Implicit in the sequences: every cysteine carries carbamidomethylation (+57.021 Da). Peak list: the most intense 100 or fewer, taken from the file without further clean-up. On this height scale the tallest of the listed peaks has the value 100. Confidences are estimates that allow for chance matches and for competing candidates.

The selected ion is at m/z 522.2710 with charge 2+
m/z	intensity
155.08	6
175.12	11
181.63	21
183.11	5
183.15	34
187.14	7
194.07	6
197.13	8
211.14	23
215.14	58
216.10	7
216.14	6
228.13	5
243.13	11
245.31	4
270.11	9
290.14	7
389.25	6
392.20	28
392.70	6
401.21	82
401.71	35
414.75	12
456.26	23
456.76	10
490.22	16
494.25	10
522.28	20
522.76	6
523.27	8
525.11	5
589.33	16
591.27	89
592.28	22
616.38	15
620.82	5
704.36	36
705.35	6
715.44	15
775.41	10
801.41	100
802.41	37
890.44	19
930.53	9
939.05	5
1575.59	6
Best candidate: EIPLTAEDR
Reliability: 99%
PTMs: none | Molecular formula: C44H74N12O17 | Calculated monoisotopic mass: 1042.5295 Da | Mass error: -2.0 ppm | Bonds covered: 6 of 8 | Protein's organism: Saccharomyces cerevisiae
Ion assignments:
y1: 175.12
internal IP-CO: 183.15
internal IP: 211.14
a2: 215.14
a2 iso1: 216.14
b2: 243.13
y2: 290.14
y7-H2O 2+: 392.20
y7-H2O 2+ iso1: 392.70
y7 2+: 401.21
y7 2+ iso1: 401.71
y4: 490.22
y5: 591.27
y5 iso1: 592.28
y6: 704.36
y7: 801.41
y7 iso1: 802.41

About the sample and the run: This sample is of Saccharomyces cerevisiae origin. Sample details: strain: BY4741; material: isolated vacuoles; genotype: wild type; time: stationary phase. The proteins underwent trypsin digestion. The instrument in this experiment was Orbitrap Eclipse; ions were fragmented by HCD.